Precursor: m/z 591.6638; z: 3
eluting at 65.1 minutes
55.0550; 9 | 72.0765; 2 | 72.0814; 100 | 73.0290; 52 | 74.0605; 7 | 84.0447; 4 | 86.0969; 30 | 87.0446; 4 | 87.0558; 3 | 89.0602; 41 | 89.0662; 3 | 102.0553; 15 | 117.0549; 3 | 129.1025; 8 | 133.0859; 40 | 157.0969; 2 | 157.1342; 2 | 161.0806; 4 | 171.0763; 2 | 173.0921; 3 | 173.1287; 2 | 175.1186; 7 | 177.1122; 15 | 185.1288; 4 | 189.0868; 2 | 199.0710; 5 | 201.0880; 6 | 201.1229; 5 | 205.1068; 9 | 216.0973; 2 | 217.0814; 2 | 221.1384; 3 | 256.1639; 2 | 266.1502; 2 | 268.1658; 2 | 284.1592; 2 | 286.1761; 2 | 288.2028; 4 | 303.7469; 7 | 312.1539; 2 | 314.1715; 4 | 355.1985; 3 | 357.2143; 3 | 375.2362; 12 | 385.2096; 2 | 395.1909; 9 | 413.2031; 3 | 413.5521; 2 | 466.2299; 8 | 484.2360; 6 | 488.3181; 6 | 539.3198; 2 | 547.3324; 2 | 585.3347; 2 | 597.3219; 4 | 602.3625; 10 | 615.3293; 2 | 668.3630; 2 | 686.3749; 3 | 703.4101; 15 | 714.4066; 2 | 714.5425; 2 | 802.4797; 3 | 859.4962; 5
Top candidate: ESLTALAEVGVTNLSLR
Confidence: 0.99
Molecular formula: C76H133N21O27
Monoisotopic mass: 1771.9680 Da
Mass error: +0.9 ppm
Cleavages seen: 11 of 16
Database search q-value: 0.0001
Protein: D-lactate dehydrogenase (FTRO_0060350, A0A3F3HFV6)
Measured neutral mass: 1771.970 Da
Order taken from the database: E1-S2, L3-L6, E8-V9
Fragment ions:
  72.0814 V immonium
  74.0605 T immonium
  84.0447 E-H2O immonium
  86.0969 L/I immonium
  87.0558 N immonium
  102.0553 a1
  129.1025 int(VG-CO)
  157.0969 int(VG)
  157.1342 int(AL-CO)
  173.0921 int(TA)
  173.1287 int(SL-CO)
  175.1186 y1
  185.1288 int(AL)
  189.0868 a2
  199.0710 b2-H2O
  201.0880 int(AE)
  201.1229 int(SL)
  216.0973 int(TN)
  217.0814 b2
  256.1639 int(ALA)
  268.1658 int(LTA-H2O)
  286.1761 int(LTA)
  288.2028 y2
  312.1539 b3-H2O
  314.1715 int(LAE)
  357.2143 int(TALA)
  375.2362 y3
  385.2096 int(ALAE)
  413.2031 b4-H2O
  484.2360 b5-H2O
  488.3181 y4
  585.3347 y5-NH3
  597.3219 b6-H2O
  602.3625 y5
  615.3293 b6
  668.3630 b7-H2O
  686.3749 b7
  703.4101 y6
  802.4797 y7
  859.4962 y8

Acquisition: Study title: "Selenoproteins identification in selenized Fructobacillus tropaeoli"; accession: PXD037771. The sample under study is from Fructobacillus tropaeoli. Conditions of this sample: strain: CRL 2034; material: cell-free extract; medium: MRSf; time: 24 h growth; extract: size-exclusion chromatography selenium peak fraction, trypsin digest. For digestion, trypsin was used. Data were collected with HCD fragmentation on Q Exactive HF.